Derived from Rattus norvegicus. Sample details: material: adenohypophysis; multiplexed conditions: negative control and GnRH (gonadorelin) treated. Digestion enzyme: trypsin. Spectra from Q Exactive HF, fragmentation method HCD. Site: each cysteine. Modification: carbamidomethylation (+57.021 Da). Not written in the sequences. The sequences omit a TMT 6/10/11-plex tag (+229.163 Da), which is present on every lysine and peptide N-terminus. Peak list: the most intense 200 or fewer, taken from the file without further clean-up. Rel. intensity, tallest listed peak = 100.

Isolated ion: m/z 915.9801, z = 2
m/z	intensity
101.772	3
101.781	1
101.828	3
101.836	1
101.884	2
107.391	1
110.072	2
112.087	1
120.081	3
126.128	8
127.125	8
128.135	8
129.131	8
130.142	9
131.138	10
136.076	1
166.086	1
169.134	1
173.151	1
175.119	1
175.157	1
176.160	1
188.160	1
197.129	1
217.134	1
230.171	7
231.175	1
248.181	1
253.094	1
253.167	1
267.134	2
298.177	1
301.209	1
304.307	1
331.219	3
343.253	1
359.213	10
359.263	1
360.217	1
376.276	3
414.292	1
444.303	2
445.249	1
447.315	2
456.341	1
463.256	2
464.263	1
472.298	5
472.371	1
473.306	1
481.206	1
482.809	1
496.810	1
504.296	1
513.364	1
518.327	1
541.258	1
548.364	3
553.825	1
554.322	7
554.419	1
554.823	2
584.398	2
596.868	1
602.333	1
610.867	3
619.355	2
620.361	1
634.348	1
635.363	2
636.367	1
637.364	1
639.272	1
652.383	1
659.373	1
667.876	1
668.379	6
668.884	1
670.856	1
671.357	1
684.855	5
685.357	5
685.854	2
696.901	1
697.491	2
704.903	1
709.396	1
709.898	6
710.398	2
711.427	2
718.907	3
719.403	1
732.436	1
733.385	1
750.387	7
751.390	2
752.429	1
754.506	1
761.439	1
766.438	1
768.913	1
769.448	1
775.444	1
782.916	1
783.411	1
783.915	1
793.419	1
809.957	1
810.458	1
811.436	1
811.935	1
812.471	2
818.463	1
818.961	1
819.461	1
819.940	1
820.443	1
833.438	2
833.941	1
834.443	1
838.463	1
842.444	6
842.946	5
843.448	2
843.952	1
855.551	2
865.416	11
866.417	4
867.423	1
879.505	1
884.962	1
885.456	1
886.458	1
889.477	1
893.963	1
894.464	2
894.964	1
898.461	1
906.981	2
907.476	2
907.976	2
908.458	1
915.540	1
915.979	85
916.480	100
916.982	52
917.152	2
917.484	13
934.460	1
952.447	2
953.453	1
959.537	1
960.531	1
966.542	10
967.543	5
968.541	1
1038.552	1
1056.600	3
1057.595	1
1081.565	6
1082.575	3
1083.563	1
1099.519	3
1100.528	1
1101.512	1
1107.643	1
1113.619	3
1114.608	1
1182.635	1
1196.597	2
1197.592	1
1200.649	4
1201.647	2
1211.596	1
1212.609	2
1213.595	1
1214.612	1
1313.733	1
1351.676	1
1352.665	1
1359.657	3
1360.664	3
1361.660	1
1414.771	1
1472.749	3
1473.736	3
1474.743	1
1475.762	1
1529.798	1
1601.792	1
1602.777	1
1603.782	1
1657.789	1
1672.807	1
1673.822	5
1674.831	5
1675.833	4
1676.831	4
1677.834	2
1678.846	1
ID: EIYDDSFIRPVTF
Assignment confidence: near certain, 99%
Other contenders: none close
Modifications: only the fixed ones; Elemental formula: C83[13C]4H128N17[15N]O25; Bonds covered: 12 of 12; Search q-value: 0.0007; Observed mass: 1829.946 Da; Residues the ladder does not order: none
Explained peaks: y1 (166.086) | y2 (267.134) | y4 (463.256) | y5 (619.355) | y6 (732.436) | y7 (879.505) | y8 (966.542) | y9 (1081.565) | y10 (1196.597) | y11 (1359.657) | y12 (1472.749) | b1 (359.213) | b2 (472.298) | b3 (635.363) | b4 (750.387) | b5 (865.416) | b6 (952.447) | b7 (1099.519) | b8 (1212.609) | b9^2 (684.855) | b10^2 (733.385) | b11^2 (782.916) | b12^2 (833.438) | y4-18 (445.249) | y5-17 (602.333) | b9-17 (1351.676) | a1 (331.219) | a2 (444.303) | prec-18^2 (906.981) | prec^2 (915.979) | int. PV-28 (169.134) | int. PV (197.129) | int. PVT (298.177) | int. SFIR (504.296) | Imm-R-17 (112.087) | Imm-F (120.081) | Imm-Y (136.076) | whole tag (230.171) | reporter (126.128) | reporter (127.125) | reporter (128.135) | reporter (129.131) | reporter (130.142) | reporter (131.138) | whole tag isotope (231.175) | b1 isotope (360.217) | y4 isotope (464.263) | b2 isotope (473.306) | y5 isotope (620.361) | b3 isotope (636.367) | b3 2nd isotope (637.364) | b9^2 isotope (685.357) | b9^2 2nd isotope (685.854) | b4 isotope (751.390) | b11^2 isotope (783.411) | b11^2 2nd isotope (783.915) | b12^2 isotope (833.941) | b12^2 2nd isotope (834.443) | b5 isotope (866.417) | b5 2nd isotope (867.423) | prec-18^2 isotope (907.476) | prec-18^2 2nd isotope (907.976) | prec^2 isotope (916.480) | prec^2 2nd isotope (916.982) | prec^2 3rd isotope (917.484) | b6 isotope (953.453) | y8 isotope (967.543) | y8 2nd isotope (968.541) | y9 isotope (1082.575) | b7 isotope (1100.528) | y10 isotope (1197.592) | y11 isotope (1360.664) | y11 2nd isotope (1361.660)